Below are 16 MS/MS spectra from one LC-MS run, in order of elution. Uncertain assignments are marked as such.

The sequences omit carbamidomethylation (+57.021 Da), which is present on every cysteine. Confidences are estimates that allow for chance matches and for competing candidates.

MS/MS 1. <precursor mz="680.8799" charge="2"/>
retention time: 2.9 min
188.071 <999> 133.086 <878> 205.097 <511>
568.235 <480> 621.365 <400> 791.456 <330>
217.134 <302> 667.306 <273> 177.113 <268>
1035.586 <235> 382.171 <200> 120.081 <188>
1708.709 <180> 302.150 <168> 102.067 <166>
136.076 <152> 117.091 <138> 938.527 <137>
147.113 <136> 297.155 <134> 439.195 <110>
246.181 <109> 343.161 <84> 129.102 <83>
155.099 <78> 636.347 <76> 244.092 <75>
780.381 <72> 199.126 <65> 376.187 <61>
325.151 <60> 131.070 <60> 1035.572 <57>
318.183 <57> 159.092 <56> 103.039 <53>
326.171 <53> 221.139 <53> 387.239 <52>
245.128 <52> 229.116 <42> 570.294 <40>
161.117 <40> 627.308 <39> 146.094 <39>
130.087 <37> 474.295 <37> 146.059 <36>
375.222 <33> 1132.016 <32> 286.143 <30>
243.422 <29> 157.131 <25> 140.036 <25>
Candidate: [-17.0265]-QITPFGIFVEVK, probability 99%
Precursor error: +1.0 ppm | Order not fixed by the main ion series: Q1-T3
Ion assignments:
621.365 → y5
791.456 → y7
1035.586 → y9
120.081 → Imm-F
302.150 → internal PFG
938.527 → y8
147.113 → y1
246.181 → y2
129.102 → y1-H2O
376.187 → internal FVE
318.183 → internal FGI
326.171 → b3
387.239 → y7-H2O(2+)
570.294 → b5
627.308 → b6
130.087 → y1-NH3
474.295 → y4
375.222 → y3

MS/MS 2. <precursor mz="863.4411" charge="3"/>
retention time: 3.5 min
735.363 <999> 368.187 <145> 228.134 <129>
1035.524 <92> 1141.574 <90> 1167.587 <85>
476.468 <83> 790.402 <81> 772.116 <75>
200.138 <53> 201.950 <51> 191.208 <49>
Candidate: QVISYAQDIFNLFNSIPAEQYK, probability 60%
Ion assignments:
735.363 → y6
368.187 → y6(2+)
228.134 → b2
790.402 → b7
200.138 → a2

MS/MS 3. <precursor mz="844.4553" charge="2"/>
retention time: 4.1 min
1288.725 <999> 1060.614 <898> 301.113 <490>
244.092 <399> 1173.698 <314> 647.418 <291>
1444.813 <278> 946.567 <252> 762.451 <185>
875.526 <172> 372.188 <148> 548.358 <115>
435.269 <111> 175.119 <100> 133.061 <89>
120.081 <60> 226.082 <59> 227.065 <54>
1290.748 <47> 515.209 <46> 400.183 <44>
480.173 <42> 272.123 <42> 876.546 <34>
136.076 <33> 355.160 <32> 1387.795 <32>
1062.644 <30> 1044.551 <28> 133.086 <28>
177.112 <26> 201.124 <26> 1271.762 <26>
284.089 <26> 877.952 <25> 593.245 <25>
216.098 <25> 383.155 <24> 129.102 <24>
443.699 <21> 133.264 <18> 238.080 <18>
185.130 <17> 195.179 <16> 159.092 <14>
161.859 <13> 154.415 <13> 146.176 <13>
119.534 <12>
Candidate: DQGVDINALDVLFLR, probability 99%
Precursor error: +1.2 ppm | Order not fixed by the main ion series: D1-Q2, F13-L14
Ion assignments:
1288.725 → y11
1060.614 → y9
301.113 → b3
244.092 → b2
1173.698 → y10
647.418 → y5
1444.813 → y13
946.567 → y8
762.451 → y6
875.526 → y7
372.188 → a4
548.358 → y4
435.269 → y3
175.119 → y1
120.081 → Imm-F
226.082 → b2-H2O
227.065 → b2-NH3
515.209 → b5
400.183 → b4
272.123 → internal GVD
1387.795 → y12
284.089 → b3-NH3
216.098 → a2
383.155 → b4-NH3
185.130 → internal AL

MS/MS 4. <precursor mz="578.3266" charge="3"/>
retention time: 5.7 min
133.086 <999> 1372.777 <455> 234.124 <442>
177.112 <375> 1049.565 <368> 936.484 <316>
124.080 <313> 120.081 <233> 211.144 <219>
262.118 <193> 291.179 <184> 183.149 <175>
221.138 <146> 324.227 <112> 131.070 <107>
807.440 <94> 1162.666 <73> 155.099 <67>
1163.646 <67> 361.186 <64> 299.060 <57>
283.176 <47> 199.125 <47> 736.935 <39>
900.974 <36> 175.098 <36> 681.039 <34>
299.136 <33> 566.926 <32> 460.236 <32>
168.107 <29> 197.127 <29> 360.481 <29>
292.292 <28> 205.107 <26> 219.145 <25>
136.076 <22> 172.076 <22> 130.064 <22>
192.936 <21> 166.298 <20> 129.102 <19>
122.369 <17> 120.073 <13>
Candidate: NFVPLILEFLERDK, probability 90%
Precursor error: +1.2 ppm | Order not fixed by the main ion series: N1-F2, P4-L5, F9-K14
Ion assignments:
1372.777 → y11
234.124 → a2
1049.565 → y8
936.484 → y7
120.081 → Imm-F
262.118 → b2
324.227 → internal PLI
807.440 → y6
1162.666 → y9
361.186 → b3
460.236 → y7-NH3(2+)
129.102 → y1-H2O

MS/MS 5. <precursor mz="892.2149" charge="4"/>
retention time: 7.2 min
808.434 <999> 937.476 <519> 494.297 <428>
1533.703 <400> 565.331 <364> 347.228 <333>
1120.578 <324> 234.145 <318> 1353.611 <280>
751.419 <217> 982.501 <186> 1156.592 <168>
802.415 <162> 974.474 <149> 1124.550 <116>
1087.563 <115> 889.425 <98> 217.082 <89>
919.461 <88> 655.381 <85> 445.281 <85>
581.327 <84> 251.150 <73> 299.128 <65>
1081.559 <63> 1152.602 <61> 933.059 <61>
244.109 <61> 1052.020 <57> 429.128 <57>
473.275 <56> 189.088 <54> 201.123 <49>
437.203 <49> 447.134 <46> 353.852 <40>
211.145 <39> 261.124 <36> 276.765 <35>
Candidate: AEIM[+15.9949]DLLSPIGGVYQAGTLSGNPLAVCAGLSALYK, probability 60%
Ion assignments:
494.297 → y4
982.501 → y9
1156.592 → b11
889.425 → b8
581.327 → y5
1081.559 → y10
1152.602 → y11

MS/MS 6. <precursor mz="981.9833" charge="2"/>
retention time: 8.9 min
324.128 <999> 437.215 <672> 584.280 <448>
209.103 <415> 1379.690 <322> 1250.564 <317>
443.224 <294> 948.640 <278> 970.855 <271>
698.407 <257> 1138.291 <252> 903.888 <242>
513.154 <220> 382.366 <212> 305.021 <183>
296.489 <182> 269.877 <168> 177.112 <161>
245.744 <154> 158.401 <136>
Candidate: AHDLFPALWVCDLFMK, probability 90%
Precursor error: -0.6 ppm | Order not fixed by the main ion series: A1-H2, P6-K16
Ion assignments:
324.128 → b3
437.215 → b4
584.280 → b5
209.103 → b2
1379.690 → y11

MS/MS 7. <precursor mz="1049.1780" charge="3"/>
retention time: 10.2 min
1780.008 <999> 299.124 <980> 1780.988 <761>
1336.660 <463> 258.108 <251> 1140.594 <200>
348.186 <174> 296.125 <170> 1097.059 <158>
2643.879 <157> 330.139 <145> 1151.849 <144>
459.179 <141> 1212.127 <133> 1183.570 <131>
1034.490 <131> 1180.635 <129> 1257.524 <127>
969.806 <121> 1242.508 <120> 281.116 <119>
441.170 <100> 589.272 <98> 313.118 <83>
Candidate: SNQEYTFQTEINQLLDLM[+15.9949]IHSLYSNK, probability 60%
Ion assignments:
1336.660 → y11
348.186 → y3
330.139 → b3
459.179 → b4
1212.127 → y20(2+)
441.170 → b4-H2O
313.118 → b3-NH3

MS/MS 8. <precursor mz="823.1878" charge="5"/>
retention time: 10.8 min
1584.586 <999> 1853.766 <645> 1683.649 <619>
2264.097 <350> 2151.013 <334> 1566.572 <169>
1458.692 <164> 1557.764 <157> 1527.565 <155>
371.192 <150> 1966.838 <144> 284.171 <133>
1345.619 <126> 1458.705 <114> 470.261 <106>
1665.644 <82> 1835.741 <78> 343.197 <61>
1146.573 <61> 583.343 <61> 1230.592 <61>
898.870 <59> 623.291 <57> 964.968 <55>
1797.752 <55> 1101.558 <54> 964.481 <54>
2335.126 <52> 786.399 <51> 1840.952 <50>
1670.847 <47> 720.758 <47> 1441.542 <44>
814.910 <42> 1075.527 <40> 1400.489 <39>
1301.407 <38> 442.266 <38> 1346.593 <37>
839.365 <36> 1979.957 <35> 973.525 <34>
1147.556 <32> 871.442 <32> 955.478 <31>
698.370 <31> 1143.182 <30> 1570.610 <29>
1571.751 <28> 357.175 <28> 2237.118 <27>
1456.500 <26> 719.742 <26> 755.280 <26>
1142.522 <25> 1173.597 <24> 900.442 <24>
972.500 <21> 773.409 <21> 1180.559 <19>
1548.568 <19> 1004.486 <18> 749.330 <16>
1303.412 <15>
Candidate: GAEIVLDGVEYMVLELEDILGIVSSGSCCHTDNHDHK, probability 60%
Ion assignments:
1853.766 → y16
371.192 → b4
284.171 → y2
470.261 → b5
1835.741 → y16-H2O
343.197 → a4
1146.573 → b11
583.343 → b6
442.266 → a5
698.370 → b7

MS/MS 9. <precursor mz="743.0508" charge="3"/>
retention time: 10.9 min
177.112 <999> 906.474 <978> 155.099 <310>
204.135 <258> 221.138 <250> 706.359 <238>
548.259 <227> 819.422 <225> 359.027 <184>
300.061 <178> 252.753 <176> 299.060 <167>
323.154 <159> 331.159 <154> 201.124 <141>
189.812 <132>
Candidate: GFEAM[+15.9949]STLIELLSLCQTLKG, probability 60%
Ion assignments:
906.474 → y8
204.135 → y2
706.359 → y6
201.124 → y4-NH3(2+)

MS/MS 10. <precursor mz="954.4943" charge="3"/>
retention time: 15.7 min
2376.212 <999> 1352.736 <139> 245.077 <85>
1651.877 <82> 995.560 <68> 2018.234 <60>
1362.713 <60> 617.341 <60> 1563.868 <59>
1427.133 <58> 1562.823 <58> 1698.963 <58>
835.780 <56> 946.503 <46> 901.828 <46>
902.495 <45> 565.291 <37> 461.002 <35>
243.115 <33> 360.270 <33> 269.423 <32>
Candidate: EDLKPMAWGAISSLEGASHFVIYLAR, probability 30%; else EDLKPMAWGALSSLEGASHFVIYLAR, probability 30%
Leucine and isoleucine cannot be told apart here.
Ion assignments (top candidate):
2376.212 → y22
245.077 → b2
1362.713 → y12
617.341 → y11(2+)
1562.823 → y14
565.291 → b5-H2O

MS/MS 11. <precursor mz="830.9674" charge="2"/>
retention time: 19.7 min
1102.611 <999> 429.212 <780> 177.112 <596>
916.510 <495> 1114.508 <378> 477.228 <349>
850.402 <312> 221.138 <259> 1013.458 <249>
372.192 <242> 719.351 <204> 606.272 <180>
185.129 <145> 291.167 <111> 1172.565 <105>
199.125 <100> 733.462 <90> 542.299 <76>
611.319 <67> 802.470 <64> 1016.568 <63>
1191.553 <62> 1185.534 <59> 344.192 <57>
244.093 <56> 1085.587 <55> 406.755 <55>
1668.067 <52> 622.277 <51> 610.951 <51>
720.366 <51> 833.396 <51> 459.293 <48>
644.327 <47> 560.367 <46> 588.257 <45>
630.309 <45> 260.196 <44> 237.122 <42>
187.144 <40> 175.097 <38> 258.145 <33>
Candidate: QFIGLSVNTLEQALK, probability 90%
Precursor error: +0.4 ppm | Order not fixed by the main ion series: Q1-L5, S6-V7, T9-E11, Q12-A13, L14-K15
Ion assignments:
1102.611 → y10
429.212 → b4-NH3
916.510 → y8
372.192 → b3-NH3
185.129 → internal AL
542.299 → b5-NH3
802.470 → y7
1085.587 → y10-NH3
459.293 → y4
260.196 → y2
258.145 → internal GLS

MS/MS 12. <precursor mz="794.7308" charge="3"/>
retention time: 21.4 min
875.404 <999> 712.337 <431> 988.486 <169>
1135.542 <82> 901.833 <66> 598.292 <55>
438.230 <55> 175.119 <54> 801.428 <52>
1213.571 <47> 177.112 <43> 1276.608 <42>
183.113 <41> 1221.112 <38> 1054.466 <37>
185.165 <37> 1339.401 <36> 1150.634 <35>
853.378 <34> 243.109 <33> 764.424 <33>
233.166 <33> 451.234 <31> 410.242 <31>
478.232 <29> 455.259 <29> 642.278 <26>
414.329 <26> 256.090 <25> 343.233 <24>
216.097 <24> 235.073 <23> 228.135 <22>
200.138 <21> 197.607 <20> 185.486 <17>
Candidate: VGANLVTYGVGTDFLYNFFER, probability 90%
Precursor error: +0.6 ppm | Order not fixed by the main ion series: V1-A3, N4-L5, V6-D13, F19-E20
Ion assignments:
875.404 → y6
712.337 → y5
988.486 → y7
1135.542 → y8
598.292 → y4
438.230 → b5-NH3
175.119 → y1
801.428 → b8-NH3
243.109 → internal GAN
451.234 → y3
455.259 → b5
228.135 → b3
200.138 → a3

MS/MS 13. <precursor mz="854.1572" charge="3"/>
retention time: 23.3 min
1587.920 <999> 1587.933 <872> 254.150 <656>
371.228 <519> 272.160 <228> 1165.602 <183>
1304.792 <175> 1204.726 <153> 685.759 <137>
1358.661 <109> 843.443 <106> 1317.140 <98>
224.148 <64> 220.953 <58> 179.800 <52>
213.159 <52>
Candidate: ASLVIWTTTPWTLYANVAIALKK, probability 60%
Ion assignments:
1587.920 → y14
254.150 → b3-H2O
371.228 → b4
272.160 → b3
1304.792 → y12
213.159 → internal LV

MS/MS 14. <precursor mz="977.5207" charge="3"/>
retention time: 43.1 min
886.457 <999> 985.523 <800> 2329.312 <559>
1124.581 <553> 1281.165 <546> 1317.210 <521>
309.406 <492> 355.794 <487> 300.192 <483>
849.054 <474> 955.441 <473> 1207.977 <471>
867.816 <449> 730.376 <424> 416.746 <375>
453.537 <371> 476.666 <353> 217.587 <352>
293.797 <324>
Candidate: SVLASLLTFLNRNECNIVGVSYLGYK, probability 60%
Ion assignments:
886.457 → y8
985.523 → y9
300.192 → b3
730.376 → y6

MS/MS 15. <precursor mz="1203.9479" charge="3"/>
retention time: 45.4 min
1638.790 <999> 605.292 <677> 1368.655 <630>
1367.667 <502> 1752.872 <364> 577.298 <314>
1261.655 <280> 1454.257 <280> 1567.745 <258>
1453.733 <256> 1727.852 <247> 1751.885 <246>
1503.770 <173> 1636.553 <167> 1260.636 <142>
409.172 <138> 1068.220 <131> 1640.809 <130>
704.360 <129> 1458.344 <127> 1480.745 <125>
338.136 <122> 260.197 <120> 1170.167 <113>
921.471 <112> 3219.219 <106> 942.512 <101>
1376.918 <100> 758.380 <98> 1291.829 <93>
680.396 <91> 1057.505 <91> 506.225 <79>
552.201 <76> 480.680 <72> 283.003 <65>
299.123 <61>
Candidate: [-17.0265]-QEPAPVVEEKPAIESGTIIASIYFDFDKYEIK, probability 90%
Precursor error: +1.1 ppm | Order not fixed by the main ion series: Q1-P3, E8-K10, P11-I18, Y23-F24, D25-D27, K28-E30, I31-K32
Ion assignments:
1638.790 → y13
605.292 → b6
1367.667 → y10
577.298 → a6
1567.745 → y12
1453.733 → y25(2+)
1727.852 → b17-H2O
1751.885 → y14
1260.636 → y22(2+)
409.172 → b4
704.360 → b7
1480.745 → y11
338.136 → b3
260.197 → y2
921.471 → b18-NH3(2+)
680.396 → y5
1057.505 → y8
506.225 → b5

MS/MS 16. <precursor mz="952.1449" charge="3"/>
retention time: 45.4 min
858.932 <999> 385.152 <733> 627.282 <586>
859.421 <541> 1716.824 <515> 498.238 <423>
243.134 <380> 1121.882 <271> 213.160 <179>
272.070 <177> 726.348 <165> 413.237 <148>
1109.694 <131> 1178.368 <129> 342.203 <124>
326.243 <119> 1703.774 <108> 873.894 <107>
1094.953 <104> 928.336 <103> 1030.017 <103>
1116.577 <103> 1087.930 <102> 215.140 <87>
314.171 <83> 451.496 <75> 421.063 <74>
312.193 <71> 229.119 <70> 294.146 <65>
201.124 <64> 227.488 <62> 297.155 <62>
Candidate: [-17.0265]-QCLLEVAELVPITLHLSCDQYNQK, probability 90%
Precursor error: +3.1 ppm | Order not fixed by the main ion series: Q1-C2, A7-V10, P11-K24
Ion assignments:
858.932 → y14(2+)
385.152 → b3
627.282 → b5
1716.824 → y14
498.238 → b4
243.134 → internal LE
213.160 → internal LV
272.070 → b2
726.348 → b6
413.237 → internal LEVA
342.203 → internal LEV
215.140 → internal IT
314.171 → internal AEL
312.193 → internal PIT
229.119 → internal EV
201.124 → internal LS

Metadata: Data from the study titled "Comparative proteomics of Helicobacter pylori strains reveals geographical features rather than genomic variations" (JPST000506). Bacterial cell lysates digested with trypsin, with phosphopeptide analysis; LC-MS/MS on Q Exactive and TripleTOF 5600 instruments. Experimental condition: organism: Helicobacter pylori. Proteins were digested with trypsin.